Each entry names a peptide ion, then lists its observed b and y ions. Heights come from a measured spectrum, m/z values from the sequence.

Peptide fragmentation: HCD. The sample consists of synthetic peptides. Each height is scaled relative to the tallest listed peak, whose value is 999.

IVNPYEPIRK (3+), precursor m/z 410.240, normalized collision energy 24
147.113 11 y1
213.160 217 b2
257.179 81 y4^2+
303.214 9 y2
327.203 58 b3
403.232 60 y6^2+
416.298 13 y3
424.255 26 b4
451.758 795 y7^2+
508.780 999 y8^2+
513.351 365 y4
558.314 329 y9^2+
587.319 24 b5
642.393 167 y5
805.457 105 y6
902.509 128 y7

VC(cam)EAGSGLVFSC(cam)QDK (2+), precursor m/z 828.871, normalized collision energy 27
147.113 44 y1
260.106 794 b2
262.140 71 y2
389.149 466 b3
390.198 48 y3
460.186 222 b4
517.208 68 b5
550.229 192 y4
604.240 58 b6
637.261 579 y5
661.261 57 b7
699.322 39 y13^2+
774.345 223 b8
779.337 237 y14^2+
784.329 999 y6
873.413 161 b9
883.398 669 y7
996.482 196 y8
1020.482 53 b10
1053.503 595 y9
1140.535 363 y10
1197.557 963 y11
1268.594 704 y12
1397.637 636 y13
1557.667 12 y14

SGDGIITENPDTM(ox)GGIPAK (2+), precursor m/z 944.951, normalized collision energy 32
145.061 96 b2
147.113 137 y1
218.150 80 y2
260.088 101 b3
315.203 999 y3
317.109 570 b4
428.287 45 y4
430.193 627 b5
485.308 37 y5
501.750 30 y10^2+
542.330 152 y6
543.277 146 b6
558.771 17 y11^2+
644.325 49 b7
673.816 8 y13^2+
689.365 43 y7
730.359 14 y14^2+
773.368 40 b8
790.413 142 y8
887.411 40 b9
905.440 48 y9
984.463 41 b10
1002.492 574 y10
1116.535 298 y11
1200.538 10 b12
1245.578 165 y12
1346.626 443 y13
1459.710 250 y14
1461.616 11 b15
1572.794 7 y15
1574.700 9 b16

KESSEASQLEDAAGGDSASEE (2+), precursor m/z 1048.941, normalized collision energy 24
148.060 103 y1
258.145 47 b2
277.103 171 y2
345.177 80 b3
364.135 514 y3
432.209 75 b4
435.172 185 y4
522.204 248 y5
561.251 247 b5
602.770 22 b11^2+
632.289 455 b6
637.231 78 y6
638.289 55 b12^2+
673.807 46 b13^2+
694.253 167 y7
702.318 32 b14^2+
719.321 277 b7
730.829 21 b15^2+
751.274 999 y8
788.342 133 b16^2+
822.311 634 y9
831.858 217 b17^2+
847.379 538 b8
867.377 211 b18^2+
893.348 270 y10
910.893 219 b19^2+
960.463 672 b9
975.414 321 b20^2+
1008.375 262 y11
1089.506 586 b10
1137.418 268 y12
1204.533 244 b11
1250.502 152 y13
1275.570 349 b12
1346.607 563 b13
1378.560 35 y14
1403.629 98 b14
1460.650 42 b15
1465.593 37 y15
1575.677 33 b16
1662.709 15 b17